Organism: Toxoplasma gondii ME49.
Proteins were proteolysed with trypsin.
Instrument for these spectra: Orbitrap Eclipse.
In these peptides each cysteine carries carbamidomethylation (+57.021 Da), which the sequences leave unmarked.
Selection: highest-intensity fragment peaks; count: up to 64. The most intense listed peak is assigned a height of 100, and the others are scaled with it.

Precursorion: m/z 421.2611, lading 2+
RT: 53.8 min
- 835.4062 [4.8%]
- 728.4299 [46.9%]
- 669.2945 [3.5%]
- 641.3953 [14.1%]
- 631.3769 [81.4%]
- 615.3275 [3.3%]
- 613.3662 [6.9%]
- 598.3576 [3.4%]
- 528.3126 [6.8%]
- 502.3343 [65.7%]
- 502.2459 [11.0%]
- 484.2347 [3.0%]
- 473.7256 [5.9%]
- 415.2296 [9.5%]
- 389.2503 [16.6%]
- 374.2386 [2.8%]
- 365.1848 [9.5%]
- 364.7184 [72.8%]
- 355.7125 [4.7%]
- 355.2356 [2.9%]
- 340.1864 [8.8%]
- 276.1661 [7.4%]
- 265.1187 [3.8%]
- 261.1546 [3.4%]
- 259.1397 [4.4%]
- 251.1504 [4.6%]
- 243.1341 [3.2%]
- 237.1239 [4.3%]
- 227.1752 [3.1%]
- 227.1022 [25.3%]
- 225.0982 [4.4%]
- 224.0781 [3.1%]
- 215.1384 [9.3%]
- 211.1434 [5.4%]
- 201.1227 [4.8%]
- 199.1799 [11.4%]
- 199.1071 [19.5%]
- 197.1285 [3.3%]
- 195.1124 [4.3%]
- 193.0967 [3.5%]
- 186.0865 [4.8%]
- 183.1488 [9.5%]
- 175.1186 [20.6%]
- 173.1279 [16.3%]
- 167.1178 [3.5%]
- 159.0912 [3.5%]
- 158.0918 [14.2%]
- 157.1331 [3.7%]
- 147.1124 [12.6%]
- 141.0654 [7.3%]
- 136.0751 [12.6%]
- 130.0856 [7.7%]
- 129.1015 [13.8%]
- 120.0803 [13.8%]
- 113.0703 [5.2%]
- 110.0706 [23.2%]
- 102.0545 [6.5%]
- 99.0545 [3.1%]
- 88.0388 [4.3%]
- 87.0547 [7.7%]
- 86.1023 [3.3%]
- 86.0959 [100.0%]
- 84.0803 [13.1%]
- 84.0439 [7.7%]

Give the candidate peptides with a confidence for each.
LPELLTR (almost certain)

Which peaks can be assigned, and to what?
m/z 84.04: E-H2O immonium
m/z 86.10: L/I immonium
m/z 102.05: E immonium
m/z 158.09: y1-NH3
m/z 175.12: y1
m/z 183.15: a2
m/z 197.13: int. LT-H2O
m/z 199.11: int. PE-CO
m/z 199.18: int. LL-CO
m/z 211.14: b2
m/z 215.14: int. LT
m/z 227.10: int. PE
m/z 227.18: int. LL
m/z 243.13: int. EL
m/z 259.14: y2-NH3
m/z 276.17: y2
m/z 340.19: b3
m/z 355.71: y6-H2O++
m/z 364.72: y6++
m/z 389.25: y3
m/z 502.33: y4
m/z 613.37: y5-H2O
m/z 631.38: y5
m/z 728.43: y6

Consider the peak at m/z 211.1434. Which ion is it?
The peak at m/z 211.1434 belongs to b2, i.e. the first 2 residues (LP), charge 1+.

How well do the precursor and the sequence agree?
The theoretical m/z is 421.2607, which gives an error of +0.9 ppm.

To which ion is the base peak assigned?
What appears at m/z 86.0959 is L/I immonium, namely the immonium ion of leucine or isoleucine.